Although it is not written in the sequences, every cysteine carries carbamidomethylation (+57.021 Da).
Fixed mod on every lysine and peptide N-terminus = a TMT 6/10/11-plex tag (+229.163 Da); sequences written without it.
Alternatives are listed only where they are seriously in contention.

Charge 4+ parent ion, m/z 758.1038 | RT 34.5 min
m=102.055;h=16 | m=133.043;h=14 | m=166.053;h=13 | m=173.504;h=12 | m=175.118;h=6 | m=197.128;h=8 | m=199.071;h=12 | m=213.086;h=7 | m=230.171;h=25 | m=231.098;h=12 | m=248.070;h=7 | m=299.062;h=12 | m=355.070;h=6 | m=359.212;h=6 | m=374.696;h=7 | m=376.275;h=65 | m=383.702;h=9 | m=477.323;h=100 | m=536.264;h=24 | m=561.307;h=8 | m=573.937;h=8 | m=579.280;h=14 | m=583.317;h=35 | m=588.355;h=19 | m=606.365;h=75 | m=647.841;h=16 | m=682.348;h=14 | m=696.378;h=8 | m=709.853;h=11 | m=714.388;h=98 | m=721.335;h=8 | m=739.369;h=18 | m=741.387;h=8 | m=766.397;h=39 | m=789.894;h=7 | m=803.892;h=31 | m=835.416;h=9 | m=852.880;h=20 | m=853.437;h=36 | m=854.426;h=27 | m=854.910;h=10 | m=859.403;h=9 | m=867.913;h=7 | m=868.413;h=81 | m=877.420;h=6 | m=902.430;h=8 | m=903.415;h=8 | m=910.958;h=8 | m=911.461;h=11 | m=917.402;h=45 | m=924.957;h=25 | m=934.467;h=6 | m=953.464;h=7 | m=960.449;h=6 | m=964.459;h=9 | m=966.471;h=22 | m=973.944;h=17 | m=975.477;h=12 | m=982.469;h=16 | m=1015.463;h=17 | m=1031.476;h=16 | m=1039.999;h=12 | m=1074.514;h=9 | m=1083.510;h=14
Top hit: ETTCSKES(+79.97)NEELTESCETK (prob. 0.95)
Modifications: phosphorylation on S8
Molecular formula: C111[13C]12H205N27[15N]3O51PS2
Mass error: -0.1 ppm
Intensity explained: 65%
Cleavages seen: 13 of 18
Protein: Kininogen-1 (KNG1, P01042)
Position in protein: 325-343
Observed mass: 3028.386 Da
Order taken from the database: S5-K6, S8-E10, E14-S15
Assigned peaks:
m=102.055;h=16 (immonium E) | m=133.043;h=14 (immonium C(cam)) | m=166.053;h=13 (?) | m=173.504;h=12 (?) | m=175.118;h=6 (?) | m=197.128;h=8 (?) | m=199.071;h=12 (?) | m=213.086;h=7 (int(TE-H2O)) | m=230.171;h=25 (cleaved tag) | m=231.098;h=12 (int(TE)) | m=248.070;h=7 (int(CS)) | m=299.062;h=12 (?) | m=355.070;h=6 (?) | m=359.212;h=6 (b1) | m=374.696;h=7 (y4-H2O++) | m=376.275;h=65 (y1) | m=383.702;h=9 (y4++) | m=477.323;h=100 (y2) | m=536.264;h=24 (?) | m=561.307;h=8 (b3) | m=573.937;h=8 (?) | m=579.280;h=14 (?) | m=583.317;h=35 (b6++) | m=588.355;h=19 (y3-H2O) | m=606.365;h=75 (y3) | m=647.841;h=16 (b7++) | m=682.348;h=14 (b8-H3PO4++) | m=696.378;h=8 (?) | m=709.853;h=11 (?) | m=714.388;h=98 (?) | m=721.335;h=8 (b4) | m=739.369;h=18 (b9-H3PO4++) | m=741.387;h=8 (?) | m=766.397;h=39 (y4) | m=789.894;h=7 (?) | m=803.892;h=31 (b10-H3PO4++) | m=835.416;h=9 (y5-H2O) | m=852.880;h=20 (b10++) | m=853.437;h=36 (?) | m=854.426;h=27 (?) | m=854.910;h=10 (?) | m=859.403;h=9 (?) | m=867.913;h=7 (?) | m=868.413;h=81 (b11-H3PO4++) | m=877.420;h=6 (?) | m=902.430;h=8 (?) | m=903.415;h=8 (?) | m=910.958;h=8 (?) | m=911.461;h=11 (?) | m=917.402;h=45 (b11++) | m=924.957;h=25 (b12-H3PO4++) | m=934.467;h=6 (?) | m=953.464;h=7 (?) | m=960.449;h=6 (?) | m=964.459;h=9 (y6-H2O) | m=966.471;h=22 (?) | m=973.944;h=17 (b12++) | m=975.477;h=12 (b13-H3PO4++) | m=982.469;h=16 (y6) | m=1015.463;h=17 (b13-H2O++) | m=1031.476;h=16 (?) | m=1039.999;h=12 (b14-H3PO4++) | m=1074.514;h=9 (?) | m=1083.510;h=14 (y7)

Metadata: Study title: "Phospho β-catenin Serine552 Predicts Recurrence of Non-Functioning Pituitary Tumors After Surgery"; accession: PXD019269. The specimen is from Homo sapiens. Digested with trypsin. Data were collected with HCD fragmentation on LTQ Orbitrap.